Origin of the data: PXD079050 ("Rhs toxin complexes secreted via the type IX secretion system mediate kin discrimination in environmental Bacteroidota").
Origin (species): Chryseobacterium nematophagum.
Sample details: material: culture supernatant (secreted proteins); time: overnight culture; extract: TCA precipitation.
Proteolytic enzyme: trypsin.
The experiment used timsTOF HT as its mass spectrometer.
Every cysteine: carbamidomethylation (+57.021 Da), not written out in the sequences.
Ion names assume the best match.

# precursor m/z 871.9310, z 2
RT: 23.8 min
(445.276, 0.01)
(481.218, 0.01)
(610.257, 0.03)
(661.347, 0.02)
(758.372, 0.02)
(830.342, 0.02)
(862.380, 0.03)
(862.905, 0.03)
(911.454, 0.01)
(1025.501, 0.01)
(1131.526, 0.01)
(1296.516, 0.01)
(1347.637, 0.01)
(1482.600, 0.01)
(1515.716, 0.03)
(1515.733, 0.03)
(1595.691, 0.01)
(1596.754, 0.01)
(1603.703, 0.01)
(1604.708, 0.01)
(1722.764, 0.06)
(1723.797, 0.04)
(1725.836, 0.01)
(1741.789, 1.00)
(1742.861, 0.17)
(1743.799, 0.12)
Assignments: y13^2 at 758.37; y8 at 1025.50; y11 at 1347.64; y13 at 1515.73; b14 at 1596.75; p at 1742.86
Ranked matches:
  LNPAHGQPWHNCAIK: probable, 90%
Chemical formula: C77H115N25O20S
Share of listed intensity explained: 15%
Backbone bonds with an ion: 4 of 14
Neutral mass: 1741.847 Da